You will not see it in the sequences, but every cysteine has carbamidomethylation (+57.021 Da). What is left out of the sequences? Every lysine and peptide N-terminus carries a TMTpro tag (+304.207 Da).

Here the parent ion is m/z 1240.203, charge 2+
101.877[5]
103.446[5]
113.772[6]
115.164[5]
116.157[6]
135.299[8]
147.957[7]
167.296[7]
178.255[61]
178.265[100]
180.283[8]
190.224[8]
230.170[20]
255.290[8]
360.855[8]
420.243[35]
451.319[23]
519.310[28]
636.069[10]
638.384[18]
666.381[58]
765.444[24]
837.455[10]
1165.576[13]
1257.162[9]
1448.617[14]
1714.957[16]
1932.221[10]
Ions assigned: 420.243 b1, 451.319 y1, 519.310 b2, 638.384 a3, 666.381 b3, 765.444 b4, 1714.957 y9
Rank 1: DVFVPDDKEEFVK, probable, 90%
Modifications: only the fixed ones
Calculated mass: 2478.3828 Da
Cleavages seen: 5 of 12
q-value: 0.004
Measured neutral mass: 2478.391 Da
Residues whose order the peaks leave open: P5-V12

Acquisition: The specimen is from Mus musculus. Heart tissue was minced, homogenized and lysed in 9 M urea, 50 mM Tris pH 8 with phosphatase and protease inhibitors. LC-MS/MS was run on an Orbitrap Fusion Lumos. Sample details: material: heart. Digestion was done with trypsin. These are HCD spectra acquired on Orbitrap Fusion Lumos.